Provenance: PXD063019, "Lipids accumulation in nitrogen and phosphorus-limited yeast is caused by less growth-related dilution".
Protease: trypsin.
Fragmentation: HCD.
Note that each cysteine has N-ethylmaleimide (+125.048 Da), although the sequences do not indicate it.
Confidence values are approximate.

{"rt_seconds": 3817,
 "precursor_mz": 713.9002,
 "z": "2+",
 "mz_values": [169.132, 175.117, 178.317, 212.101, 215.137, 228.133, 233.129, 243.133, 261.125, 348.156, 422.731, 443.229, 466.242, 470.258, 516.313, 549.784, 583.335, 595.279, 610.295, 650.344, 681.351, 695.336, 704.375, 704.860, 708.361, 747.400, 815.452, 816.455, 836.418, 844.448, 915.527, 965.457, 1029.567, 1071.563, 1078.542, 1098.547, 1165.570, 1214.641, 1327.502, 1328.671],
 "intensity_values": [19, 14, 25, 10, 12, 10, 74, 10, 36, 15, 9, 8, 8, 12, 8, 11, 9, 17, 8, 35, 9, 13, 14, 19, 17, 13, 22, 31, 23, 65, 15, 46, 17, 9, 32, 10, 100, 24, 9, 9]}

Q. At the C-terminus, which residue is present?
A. K, lysine.

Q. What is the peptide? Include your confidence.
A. ELLNLPPPPPPDK - 99%

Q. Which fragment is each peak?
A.
- y8, 844.448
- y6, 650.344
- y7, 747.400
- a2, 215.137
- b4, 470.258
- b2, 243.133
- y8^2, 422.731
- y10, 1071.563
- b5, 583.335

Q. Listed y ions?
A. y6, y7, y8 and y10.

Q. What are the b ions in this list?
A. b2, b4 and b5.

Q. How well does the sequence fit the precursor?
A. By calculation the m/z is 713.9007, which means an error of -0.6 ppm.

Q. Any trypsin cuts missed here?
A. It has none.